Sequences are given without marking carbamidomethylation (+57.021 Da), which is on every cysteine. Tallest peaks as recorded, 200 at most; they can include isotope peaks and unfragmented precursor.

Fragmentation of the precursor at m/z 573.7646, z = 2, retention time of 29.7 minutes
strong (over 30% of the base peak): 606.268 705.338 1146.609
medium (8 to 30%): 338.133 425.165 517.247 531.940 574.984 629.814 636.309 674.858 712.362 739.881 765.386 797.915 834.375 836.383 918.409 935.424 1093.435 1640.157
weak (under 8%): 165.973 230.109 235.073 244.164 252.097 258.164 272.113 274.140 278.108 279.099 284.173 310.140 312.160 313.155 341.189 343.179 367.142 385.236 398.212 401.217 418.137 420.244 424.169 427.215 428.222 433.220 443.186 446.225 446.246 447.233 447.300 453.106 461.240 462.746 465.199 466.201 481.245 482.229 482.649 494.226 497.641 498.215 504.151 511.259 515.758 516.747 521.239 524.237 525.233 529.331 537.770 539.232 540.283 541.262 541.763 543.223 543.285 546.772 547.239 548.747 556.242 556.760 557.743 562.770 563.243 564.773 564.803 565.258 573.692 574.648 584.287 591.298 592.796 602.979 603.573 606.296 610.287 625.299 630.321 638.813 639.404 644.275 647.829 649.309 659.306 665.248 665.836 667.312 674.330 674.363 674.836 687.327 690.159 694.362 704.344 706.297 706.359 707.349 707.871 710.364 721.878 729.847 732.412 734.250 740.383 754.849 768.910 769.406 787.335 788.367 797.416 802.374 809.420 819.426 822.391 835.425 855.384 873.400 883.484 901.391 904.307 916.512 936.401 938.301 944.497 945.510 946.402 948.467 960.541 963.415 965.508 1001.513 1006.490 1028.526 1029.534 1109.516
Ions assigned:
606.27,y5
705.34,y6 +V
834.38,y7 +E
935.42,y8 +T
516.75,y9^2 +P
313.16,b3 +NPT
541.26,b5 +EV
341.19,y3-H2O
687.33,y6-H2O
918.41,y8-NH3
425.17,b4-NH3
524.24,b5-NH3
565.26,parent-NH3^2
Top hit: NPTEVCSPSR, probability 90%
Chemical formula: C45H75N15O18S
Monoisotopic mass: 1145.5135 Da
Error: +1.0 ppm
Share of listed intensity explained: 19%
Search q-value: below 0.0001
From protein: Tripeptidyl-peptidase 2 homolog (tpp2, Q9UT05)
Position in protein: 544-553
Order not fixed by the main ion series: C6-R10

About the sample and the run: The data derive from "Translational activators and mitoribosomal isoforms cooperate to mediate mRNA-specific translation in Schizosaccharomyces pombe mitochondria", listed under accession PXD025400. Species: Schizosaccharomyces pombe 927. Experimental condition: material: mitochondria; extract: anti-cMyc immunoprecipitate. Cleaved with trypsin. Run on timsTOF Pro.